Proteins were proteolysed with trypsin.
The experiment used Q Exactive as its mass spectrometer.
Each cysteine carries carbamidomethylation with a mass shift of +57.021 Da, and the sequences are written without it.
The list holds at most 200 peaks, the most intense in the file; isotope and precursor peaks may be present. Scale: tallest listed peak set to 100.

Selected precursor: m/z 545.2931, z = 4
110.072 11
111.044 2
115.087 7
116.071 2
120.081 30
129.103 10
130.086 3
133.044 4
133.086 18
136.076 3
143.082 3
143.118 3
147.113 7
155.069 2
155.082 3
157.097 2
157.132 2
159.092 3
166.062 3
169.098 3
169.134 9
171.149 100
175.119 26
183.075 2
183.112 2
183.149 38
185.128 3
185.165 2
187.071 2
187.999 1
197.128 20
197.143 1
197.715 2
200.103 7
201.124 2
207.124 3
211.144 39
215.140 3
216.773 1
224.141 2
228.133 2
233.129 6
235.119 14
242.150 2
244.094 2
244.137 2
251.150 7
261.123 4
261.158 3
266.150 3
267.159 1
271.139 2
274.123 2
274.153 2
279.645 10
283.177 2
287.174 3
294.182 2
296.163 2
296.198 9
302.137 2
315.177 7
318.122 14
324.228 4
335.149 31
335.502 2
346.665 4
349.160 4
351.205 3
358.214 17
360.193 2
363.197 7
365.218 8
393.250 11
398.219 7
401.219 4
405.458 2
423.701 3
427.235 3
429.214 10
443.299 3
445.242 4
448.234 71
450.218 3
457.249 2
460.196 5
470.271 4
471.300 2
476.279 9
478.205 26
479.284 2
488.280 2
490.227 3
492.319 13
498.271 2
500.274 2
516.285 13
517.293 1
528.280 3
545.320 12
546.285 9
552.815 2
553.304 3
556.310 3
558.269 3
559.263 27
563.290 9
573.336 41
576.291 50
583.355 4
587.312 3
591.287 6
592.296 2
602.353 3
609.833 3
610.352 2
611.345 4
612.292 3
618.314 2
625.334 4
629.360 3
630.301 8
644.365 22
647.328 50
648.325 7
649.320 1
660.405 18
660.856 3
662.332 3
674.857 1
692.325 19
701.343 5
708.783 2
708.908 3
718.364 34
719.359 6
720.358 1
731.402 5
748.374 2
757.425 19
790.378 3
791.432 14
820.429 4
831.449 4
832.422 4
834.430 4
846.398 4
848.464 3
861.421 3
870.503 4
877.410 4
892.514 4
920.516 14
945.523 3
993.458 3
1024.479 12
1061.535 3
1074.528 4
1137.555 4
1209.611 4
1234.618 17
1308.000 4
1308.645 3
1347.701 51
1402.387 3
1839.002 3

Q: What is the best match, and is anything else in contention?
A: IPIFSAAGLPHNEIAAQICR
Probability correct: 99%
Lower-ranked matches: none in contention

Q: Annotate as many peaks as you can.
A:
175.119 → y1
335.149 → y2
448.234 → y3
576.291 → y4
647.328 → y5
718.364 → y6
831.449 → y7
1074.528 → y9
1308.645 → y11
211.144 → b2
324.228 → b3
471.300 → b4
629.360 → b6
757.425 → b8
870.503 → b9
552.815 → b11²⁺
609.833 → b12²⁺
1347.701 → b13
318.122 → y2-NH3
559.263 → y4-NH3
630.301 → y5-NH3
701.343 → y6-NH3
183.149 → a2
443.299 → a4
115.087 → int(AA-CO)
143.082 → int(AA)
157.132 → int(IA-CO)
185.128 → int(IA)
200.103 → int(AQ)
207.124 → int(PH-CO)
235.119 → int(PH)
242.150 → int(QI)
244.094 → int(NE)
261.158 → int(IF)
271.139 → int(AAQ)
274.123 → int(IC)
349.160 → int(PHN)
358.214 → int(PIF)
445.242 → int(PIFS)
478.205 → int(PHNE)
591.287 → int(PHNEI)
110.072 → imm. H
120.081 → imm. F
133.044 → imm. C(cam)
592.296 → int(PHNEI)+i
648.325 → y5+i

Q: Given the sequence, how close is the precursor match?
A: A theoretical m/z of 545.2927 puts the error at +0.8 ppm.